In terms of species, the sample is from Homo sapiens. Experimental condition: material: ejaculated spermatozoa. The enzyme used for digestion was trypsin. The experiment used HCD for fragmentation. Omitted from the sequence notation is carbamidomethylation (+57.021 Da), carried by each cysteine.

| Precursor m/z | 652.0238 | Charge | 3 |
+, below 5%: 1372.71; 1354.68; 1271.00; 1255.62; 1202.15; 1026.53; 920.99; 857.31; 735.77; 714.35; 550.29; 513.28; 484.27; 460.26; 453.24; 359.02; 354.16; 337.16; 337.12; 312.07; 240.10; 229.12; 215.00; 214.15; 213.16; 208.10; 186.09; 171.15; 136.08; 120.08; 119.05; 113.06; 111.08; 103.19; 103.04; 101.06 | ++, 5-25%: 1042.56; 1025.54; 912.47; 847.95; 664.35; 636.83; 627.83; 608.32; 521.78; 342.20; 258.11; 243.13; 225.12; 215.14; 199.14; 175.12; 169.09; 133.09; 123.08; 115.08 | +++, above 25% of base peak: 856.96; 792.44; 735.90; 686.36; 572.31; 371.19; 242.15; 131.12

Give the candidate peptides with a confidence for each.
IQEIVVETPTLAAERER
Estimated probability: 99%

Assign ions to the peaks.
171.15 int VV-CO, 175.12 y1, 199.14 int VV, 213.16 int IV, 214.15 a2, 215.14 int TL, 225.12 b2-NH3, 229.12 int VE, 240.10 int QE-H2O, 242.15 b2, 243.13 int EI, 258.11 int QE, 342.20 int EIV, 354.16 b3-NH3, 371.19 b3, 460.26 y3, 484.27 b4, 513.28 y9-NH3++, 521.78 y9++, 572.31 y10++, 627.83 y11-H2O++, 636.83 y11++, 686.36 y12++, 714.35 y6-NH3, 735.90 y13++, 792.44 y14++, 847.95 y15-H2O++, 856.96 y15++, 912.47 y16-NH3++, 920.99 y16++, 1025.54 y9-NH3, 1042.56 y9, 1255.62 y11-NH3